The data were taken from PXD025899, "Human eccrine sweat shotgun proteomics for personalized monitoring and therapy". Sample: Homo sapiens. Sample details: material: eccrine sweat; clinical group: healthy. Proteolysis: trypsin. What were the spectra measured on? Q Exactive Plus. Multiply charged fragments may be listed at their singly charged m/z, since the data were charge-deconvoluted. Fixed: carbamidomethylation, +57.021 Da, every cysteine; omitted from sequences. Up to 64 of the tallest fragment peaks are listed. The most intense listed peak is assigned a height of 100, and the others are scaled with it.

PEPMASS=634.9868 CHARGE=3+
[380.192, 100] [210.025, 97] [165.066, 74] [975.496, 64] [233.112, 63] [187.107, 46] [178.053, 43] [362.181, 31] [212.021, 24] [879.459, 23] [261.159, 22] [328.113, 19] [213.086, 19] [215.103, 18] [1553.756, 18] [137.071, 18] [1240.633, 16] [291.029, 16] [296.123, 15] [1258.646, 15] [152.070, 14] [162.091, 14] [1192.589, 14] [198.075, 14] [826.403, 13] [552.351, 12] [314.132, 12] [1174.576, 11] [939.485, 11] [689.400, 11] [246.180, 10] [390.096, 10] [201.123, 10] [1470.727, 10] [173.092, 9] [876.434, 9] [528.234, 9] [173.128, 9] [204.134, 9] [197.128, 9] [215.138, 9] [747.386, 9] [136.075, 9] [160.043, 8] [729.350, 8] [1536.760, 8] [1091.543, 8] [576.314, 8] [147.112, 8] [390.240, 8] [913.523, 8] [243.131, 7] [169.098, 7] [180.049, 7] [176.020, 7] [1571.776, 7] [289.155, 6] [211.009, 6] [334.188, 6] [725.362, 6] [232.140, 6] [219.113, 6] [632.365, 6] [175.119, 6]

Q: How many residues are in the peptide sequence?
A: 17 amino acid residues.

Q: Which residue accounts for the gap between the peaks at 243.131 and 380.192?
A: Difference 137.061, in line with histidine (H) (residue mass 137.059).

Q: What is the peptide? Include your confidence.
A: ELHPVLKNPDDPDTVDV
Certainty: 99%

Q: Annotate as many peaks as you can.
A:
215.103,y2-H2O
215.138,a2
233.112,y2
243.131,b2
296.123,int PDT-H2O
314.132,int PDT
328.113,int PDD
334.188,int HPV
362.181,b3-H2O
380.192,b3
528.234,int PDTVD
552.351,int PVLKN
576.314,b5
689.400,b6
913.523,b8-H2O
1240.633,b11-H2O
1258.646,b11
1470.727,b13
1553.756,b14-H2O
1571.776,b14

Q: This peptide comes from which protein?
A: Filaggrin-2 (FLG2, Q5D862), residues 40 to 56.